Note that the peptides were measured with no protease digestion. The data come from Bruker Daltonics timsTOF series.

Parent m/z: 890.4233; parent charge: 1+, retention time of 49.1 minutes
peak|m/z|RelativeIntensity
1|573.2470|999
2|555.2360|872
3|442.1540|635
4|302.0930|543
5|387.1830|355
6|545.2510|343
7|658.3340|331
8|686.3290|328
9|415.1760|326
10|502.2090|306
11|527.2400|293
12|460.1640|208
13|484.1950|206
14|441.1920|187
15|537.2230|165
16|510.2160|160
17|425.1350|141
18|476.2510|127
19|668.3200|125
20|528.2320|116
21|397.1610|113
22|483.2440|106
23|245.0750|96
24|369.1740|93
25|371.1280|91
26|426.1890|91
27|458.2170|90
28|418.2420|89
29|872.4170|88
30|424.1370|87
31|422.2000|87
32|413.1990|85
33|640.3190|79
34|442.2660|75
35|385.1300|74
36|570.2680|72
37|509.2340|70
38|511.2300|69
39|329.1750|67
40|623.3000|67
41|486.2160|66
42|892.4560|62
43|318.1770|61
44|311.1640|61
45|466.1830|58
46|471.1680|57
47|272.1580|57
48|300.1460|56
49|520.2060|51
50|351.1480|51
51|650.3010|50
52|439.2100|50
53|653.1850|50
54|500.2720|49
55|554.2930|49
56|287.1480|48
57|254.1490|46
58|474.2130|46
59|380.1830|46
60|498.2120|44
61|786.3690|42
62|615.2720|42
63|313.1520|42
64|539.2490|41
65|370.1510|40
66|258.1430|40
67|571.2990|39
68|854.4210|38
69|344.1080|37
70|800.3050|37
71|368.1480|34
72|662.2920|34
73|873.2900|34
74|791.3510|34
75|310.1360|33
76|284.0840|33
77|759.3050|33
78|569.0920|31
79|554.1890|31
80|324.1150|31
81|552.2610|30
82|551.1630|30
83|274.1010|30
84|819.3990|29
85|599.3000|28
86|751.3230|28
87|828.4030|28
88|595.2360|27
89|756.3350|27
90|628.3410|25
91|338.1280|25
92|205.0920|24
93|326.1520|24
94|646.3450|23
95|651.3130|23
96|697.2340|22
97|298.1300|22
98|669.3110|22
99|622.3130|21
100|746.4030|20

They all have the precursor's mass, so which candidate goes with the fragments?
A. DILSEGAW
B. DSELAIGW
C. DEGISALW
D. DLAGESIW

Choice C (DEGISALW). Ion matches (b and y): 3 for A, 2 for B, 10 for C and 7 for D.

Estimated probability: 99%
Peaks accounted for: {"y_1": 205.0920, "b_2": 245.0750, "int. ISA-H2O": 254.1490, "int. GIS": 258.1430, "int. ISA": 272.1580, "a_3": 274.1010, "b_3": 302.0930, "y_2": 318.1770, "int. GISA": 329.1750, "a_4": 387.1830, "b_4-H2O": 397.1610, "b_4": 415.1760, "a_5": 474.2130, "y_4": 476.2510, "b_5-H2O": 484.1950, "b_5": 502.2090, "a_6": 545.2510, "b_6-H2O": 555.2360, "b_6": 573.2470, "y_6-H2O": 628.3410, "y_6": 646.3450, "a_7": 658.3340, "b_7-H2O": 668.3200, "b_7": 686.3290, "parent-H2O": 872.4170}